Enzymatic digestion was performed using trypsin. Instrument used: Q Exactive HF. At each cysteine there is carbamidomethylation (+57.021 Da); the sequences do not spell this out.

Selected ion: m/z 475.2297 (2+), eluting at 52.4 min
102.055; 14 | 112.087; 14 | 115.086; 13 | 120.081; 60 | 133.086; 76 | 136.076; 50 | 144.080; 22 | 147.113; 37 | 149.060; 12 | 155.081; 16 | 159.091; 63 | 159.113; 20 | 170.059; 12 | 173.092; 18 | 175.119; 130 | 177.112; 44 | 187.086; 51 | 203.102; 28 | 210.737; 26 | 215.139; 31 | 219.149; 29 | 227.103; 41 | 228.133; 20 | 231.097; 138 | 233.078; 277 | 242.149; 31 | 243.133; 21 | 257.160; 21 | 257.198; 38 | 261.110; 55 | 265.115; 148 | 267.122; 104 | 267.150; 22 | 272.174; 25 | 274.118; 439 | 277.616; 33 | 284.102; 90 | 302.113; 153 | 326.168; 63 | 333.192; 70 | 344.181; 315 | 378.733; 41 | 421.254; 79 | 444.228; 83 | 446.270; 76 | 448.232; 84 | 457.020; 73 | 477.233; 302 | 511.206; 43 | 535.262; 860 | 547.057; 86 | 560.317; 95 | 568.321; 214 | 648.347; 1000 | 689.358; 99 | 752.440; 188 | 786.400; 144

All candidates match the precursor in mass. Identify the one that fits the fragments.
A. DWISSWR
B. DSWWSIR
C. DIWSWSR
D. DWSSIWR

A
b and y ions matched in the spectrum: 5 for A, 1 for B, 3 for C and 3 for D.

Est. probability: 0.90
Annotation: 112.087 = R-NH3 immonium, 159.091 = W immonium, 175.119 = y1, 274.118 = a2, 284.102 = b2-H2O, 302.113 = b2, 448.232 = y3, 535.262 = y4, 648.347 = y5